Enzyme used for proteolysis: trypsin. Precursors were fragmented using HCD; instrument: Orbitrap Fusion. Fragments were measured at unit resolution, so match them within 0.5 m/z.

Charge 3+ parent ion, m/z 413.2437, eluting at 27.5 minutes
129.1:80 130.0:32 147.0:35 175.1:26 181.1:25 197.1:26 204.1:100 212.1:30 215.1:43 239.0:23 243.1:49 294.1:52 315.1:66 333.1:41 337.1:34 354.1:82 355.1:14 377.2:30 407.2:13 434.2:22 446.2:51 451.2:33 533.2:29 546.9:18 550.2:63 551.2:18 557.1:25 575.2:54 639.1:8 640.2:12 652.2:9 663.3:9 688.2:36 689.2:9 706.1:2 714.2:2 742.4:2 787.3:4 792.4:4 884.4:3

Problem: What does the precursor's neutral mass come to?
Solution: 1236.709 Da; that is (m/z − 1.00728) times 3.

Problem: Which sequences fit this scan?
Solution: KQPPVLELEGK
ID confidence: 0.99

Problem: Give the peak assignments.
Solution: b2++ or y1-H2O+ (129.1), y1+ (147.0), y2+ (204.1), b2-H2O+ (239.0), y3+ (333.1), b3-NH3+ (337.1), b3+ (354.1), b3+ isotope (355.1), prec-H2O+++ (407.2), y4+ (446.2), b4+ (451.2), b5+ (550.2), b5+ isotope (551.2), y5+ (575.2), b6+ (663.3), y6+ (688.2), y6+ isotope (689.2), y7+ (787.3), b7+ (792.4), y8+ (884.4)